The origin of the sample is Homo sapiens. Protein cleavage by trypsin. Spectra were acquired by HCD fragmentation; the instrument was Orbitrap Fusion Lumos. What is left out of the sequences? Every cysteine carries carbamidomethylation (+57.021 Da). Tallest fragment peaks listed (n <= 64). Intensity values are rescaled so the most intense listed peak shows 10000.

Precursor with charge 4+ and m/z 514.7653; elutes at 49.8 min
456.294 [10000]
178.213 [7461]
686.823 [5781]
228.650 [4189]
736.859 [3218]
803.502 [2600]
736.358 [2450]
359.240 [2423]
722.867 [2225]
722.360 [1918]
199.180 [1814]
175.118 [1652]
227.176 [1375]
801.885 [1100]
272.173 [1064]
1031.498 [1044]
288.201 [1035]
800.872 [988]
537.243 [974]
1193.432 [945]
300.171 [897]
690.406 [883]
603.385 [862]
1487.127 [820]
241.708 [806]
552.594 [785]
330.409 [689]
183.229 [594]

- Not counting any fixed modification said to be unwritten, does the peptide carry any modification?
  Reportable modification: yes; a diglycine remnant of ubiquitin on K5.

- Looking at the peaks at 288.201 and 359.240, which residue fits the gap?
  The peaks are 71.039 apart, matching alanine (A) with residue mass 71.037.

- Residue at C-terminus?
  That is arginine (R).

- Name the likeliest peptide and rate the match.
  1. LWNTK[+114.0429]HHPEDVEPALR (confidence 0.99)

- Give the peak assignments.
  175.118 [y1+]; 288.201 [y2+]; 359.240 [y3+]; 456.294 [y4+]; 228.650 [y4++]; 300.171 [b2+]; 686.823 [b10++]; 736.358 [b11++]; 800.872 [b12++]; 272.173 [a2+]; 736.859 [b11++ 13C]

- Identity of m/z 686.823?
  m/z 686.823 represents b10++, namely the first 10 residues (LWNTKHHPED), charge 2+.

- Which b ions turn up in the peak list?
  b2, b10, b11 and b12.